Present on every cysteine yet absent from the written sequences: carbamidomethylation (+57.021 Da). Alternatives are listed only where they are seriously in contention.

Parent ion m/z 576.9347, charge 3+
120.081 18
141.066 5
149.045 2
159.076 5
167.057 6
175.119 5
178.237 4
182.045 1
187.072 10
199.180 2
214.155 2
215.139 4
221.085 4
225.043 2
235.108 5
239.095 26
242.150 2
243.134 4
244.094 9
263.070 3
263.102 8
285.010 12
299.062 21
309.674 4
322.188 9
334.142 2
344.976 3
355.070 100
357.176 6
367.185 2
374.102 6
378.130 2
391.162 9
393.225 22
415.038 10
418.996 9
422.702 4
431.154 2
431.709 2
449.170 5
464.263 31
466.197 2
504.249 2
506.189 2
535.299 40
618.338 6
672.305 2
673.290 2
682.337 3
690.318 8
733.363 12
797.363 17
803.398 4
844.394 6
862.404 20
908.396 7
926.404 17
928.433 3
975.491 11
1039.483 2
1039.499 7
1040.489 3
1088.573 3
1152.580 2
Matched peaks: {"120.081": "immonium F", "159.076": "a2", "175.119": "y1", "187.072": "b2", "322.188": "y2", "334.142": "b3", "357.176": "int(DQL)", "378.130": "int(DFD)", "391.162": "int(FDQ)", "393.225": "y3", "431.154": "b4-H2O", "449.170": "b4", "464.263": "y4", "504.249": "int(FDQL)", "506.189": "int(DFDQ)", "535.299": "y5", "618.338": "y6-CH4SO", "672.305": "b6-H2O", "673.290": "b6-NH3", "682.337": "y6", "690.318": "b6", "733.363": "y7-CH4SO", "797.363": "y7", "803.398": "b7", "862.404": "y8-CH4SO", "908.396": "y8-H2O", "926.404": "y8", "975.491": "y9-CH4SO", "1039.483": "y9", "1088.573": "y10-CH4SO", "1152.580": "y10"}
Best match: ADFDQLLEDM[Oxidation]AAAFR (confidence 99%)
Modifications: oxidation on M10
Formula: C75H113N19O26S
Calculated monoisotopic mass: 1727.7825 Da
Precursor mass error: -0.1 ppm
Explained intensity: 50%
Bond coverage: 13 of 14
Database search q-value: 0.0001
Residues the ladder does not order: A1-D2

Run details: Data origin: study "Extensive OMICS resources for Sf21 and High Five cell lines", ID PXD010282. Organisms in this study: Spodoptera frugiperda and Trichoplusia ni. Recorded for this sample: strain: High Five; material: cells; extract: tryptic peptides, high pH reversed-phase prefractionated; method: MaxQuant Andromeda peak list, HCD FTMS. Protein cleavage by trypsin. These are deconvoluted peaks, so an ion of higher charge, the precursor included, can appear at its 1+ m/z.